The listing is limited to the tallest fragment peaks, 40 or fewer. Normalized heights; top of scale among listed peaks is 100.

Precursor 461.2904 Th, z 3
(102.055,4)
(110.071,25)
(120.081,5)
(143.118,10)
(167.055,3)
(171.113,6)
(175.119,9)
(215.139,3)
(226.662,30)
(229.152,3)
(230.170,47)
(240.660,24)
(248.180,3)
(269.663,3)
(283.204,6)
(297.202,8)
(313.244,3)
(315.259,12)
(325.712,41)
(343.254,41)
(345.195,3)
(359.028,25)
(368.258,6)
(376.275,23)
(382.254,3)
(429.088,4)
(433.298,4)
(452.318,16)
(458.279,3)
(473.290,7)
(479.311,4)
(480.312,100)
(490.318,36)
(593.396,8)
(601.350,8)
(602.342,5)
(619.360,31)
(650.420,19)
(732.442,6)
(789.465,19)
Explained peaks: y1 (376.275), y2 (490.318), y3 (619.360), y4 (732.442), y5 (789.465), b1 (343.254), b2 (480.312), b2^2+ (240.660), b3 (593.396), b3^2+ (297.202), b4 (650.420), b4^2+ (325.712), b5^2+ (382.254), y2-17 (473.290), y3-18 (601.350), a1 (315.259), a2 (452.318), IG-28 internal (143.118), IG internal (171.113), imm(E) (102.055), imm(H) (110.071), tag ion (230.170)
Best hit: (+229.16)-LHIGLENK(+229.16) (0.99)
Elemental formula: C57[13C]8H110N14[15N]2O16
Calculated mass: 1380.8495 Da
Intensity explained: 80%
Cleavages seen: 7 of 7
Taxon: Gallus gallus
Precursor neutral mass: 1380.849 Da
Order not fixed by the main ion series: none

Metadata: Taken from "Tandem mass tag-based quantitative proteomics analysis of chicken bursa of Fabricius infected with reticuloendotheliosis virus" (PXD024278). Species sampled: Gallus gallus. The sample: strain: specific-pathogen-free chicken; material: bursa of Fabricius; fraction: 8. Proteolysis: trypsin. Setup: Q Exactive Plus, HCD.